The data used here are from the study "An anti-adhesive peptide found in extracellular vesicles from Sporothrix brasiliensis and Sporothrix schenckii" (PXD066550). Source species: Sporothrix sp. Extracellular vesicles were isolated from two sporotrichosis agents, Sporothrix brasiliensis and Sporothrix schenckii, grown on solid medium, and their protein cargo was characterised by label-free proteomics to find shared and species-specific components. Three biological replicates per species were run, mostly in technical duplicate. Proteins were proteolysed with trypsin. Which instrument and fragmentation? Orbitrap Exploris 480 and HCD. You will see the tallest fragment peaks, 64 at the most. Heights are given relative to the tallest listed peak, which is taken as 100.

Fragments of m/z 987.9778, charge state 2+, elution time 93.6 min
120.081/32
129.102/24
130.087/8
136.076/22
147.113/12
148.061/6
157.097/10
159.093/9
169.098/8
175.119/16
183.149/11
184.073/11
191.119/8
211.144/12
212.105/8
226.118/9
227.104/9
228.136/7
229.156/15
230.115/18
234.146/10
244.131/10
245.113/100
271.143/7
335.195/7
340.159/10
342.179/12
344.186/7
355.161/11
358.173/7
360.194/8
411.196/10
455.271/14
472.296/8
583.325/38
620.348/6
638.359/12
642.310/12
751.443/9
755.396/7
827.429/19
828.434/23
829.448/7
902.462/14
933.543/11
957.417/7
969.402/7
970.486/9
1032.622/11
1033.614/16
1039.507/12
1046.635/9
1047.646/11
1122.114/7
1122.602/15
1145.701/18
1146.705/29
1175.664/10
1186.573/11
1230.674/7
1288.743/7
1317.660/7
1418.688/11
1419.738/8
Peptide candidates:
#1 [Carbamyl]-LNSAQTMFHFISGYTSK: 90%
Molecular formula: C88H131N23O27S
Explained intensity: 27%
Backbone bonds with an ion: 12 of 16
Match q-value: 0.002
Peak identities: 120.081: immonium F, 129.102: a1, 130.087: y1-NH3, 136.076: immonium Y, 147.113: y1, 157.097: b1, 234.146: y2, 271.143: b2, 335.195: y3, 340.159: b3-H2O, 358.173: b3, 411.196: b4-H2O, 642.310: y6, 755.396: y7, 902.462: y8, 1039.507: y9, 1186.573: y10, 1418.688: y12